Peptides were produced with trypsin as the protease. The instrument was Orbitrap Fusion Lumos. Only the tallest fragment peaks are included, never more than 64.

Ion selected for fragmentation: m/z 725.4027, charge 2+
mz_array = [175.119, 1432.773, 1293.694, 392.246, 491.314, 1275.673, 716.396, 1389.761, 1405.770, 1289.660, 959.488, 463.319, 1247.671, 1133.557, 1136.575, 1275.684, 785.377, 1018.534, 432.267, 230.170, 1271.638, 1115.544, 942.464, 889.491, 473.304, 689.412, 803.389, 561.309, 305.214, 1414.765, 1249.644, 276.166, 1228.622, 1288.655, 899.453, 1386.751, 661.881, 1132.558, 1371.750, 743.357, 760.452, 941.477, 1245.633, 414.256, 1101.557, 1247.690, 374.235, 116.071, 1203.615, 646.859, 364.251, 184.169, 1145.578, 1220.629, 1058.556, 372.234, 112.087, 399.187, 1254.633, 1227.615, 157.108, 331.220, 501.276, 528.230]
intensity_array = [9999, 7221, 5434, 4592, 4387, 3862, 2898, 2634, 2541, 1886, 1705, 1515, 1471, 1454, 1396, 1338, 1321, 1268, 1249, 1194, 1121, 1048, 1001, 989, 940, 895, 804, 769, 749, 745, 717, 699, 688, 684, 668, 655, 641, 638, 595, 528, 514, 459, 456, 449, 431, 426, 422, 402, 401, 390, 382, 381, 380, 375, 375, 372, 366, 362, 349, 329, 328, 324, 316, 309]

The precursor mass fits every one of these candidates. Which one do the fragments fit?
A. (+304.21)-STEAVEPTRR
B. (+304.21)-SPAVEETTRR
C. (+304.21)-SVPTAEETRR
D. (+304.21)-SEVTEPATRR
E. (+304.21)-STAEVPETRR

Answer: C, (+304.21)-SVPTAEETRR.

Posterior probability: 99%
Labelled peaks: 112.087 imm R-NH3, 157.108 y1-H2O, 175.119 y1, 305.214 cleaved tag, 331.220 y2, 364.251 a1, 392.246 b1, 399.187 internal PTAE, 414.256 y3-H2O, 432.267 y3, 463.319 a2, 473.304 b2-H2O, 491.314 b2, 528.230 internal PTAEE, 561.309 y4, 689.412 b4, 716.396 precursor-H2O++, 760.452 b5, 889.491 b6, 941.477 y8-H2O, 942.464 y8-NH3, 959.488 y8, 1018.534 b7, 1058.556 y9, 1247.690 a9, 1275.684 b9